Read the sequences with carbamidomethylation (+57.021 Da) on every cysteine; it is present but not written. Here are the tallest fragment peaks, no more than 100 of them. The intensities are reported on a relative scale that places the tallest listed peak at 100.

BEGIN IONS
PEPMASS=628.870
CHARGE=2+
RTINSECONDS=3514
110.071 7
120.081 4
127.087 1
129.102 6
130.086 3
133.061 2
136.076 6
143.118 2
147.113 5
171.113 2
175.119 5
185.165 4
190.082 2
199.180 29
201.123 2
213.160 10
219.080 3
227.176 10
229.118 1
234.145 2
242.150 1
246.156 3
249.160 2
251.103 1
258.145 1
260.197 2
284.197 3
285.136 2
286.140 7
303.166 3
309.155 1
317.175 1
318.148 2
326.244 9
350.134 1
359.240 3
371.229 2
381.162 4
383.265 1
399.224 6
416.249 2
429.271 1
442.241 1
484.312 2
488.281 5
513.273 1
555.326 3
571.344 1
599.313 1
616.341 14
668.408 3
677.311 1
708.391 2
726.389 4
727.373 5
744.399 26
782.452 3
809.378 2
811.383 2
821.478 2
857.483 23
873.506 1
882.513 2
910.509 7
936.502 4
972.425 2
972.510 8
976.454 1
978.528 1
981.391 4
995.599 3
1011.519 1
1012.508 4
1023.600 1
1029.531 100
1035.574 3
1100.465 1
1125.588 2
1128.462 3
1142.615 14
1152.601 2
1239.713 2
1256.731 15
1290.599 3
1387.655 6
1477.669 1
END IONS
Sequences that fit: {"RGLDILNQISK": "90%"}
Matched intensity: 12%; Precursor neutral mass: 1255.725 Da; Residues the ladder does not order: R1-D4
Peak identities: 129.102 [y1-H2O]; 130.086 [y1-NH3]; 147.113 [y1]; 234.145 [y2]; 442.241 [b4]; 555.326 [b5]; 668.408 [b6]; 782.452 [b7]; 882.513 [a8]; 910.509 [b8]; 995.599 [a9]; 1023.600 [b9]; 1256.731 [precursor]
Likely co-fragmented peptide: LLGDIQQEIAR (2+, m/z 628.35): 175.119 [y1]; 227.176 [b2]; 246.156 [y2]; 284.197 [b3]; 359.240 [y3]; 399.224 [b4]; 488.281 [y4]; 616.341 [y5]; 744.399 [y6]; 857.483 [y7]; 972.510 [y8]; 1029.531 [y9]; 1142.615 [y10]

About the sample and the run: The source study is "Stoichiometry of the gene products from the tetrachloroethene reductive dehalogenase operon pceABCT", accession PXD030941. Protease for the digest: trypsin. The instrument in this experiment was Orbitrap Exploris 480.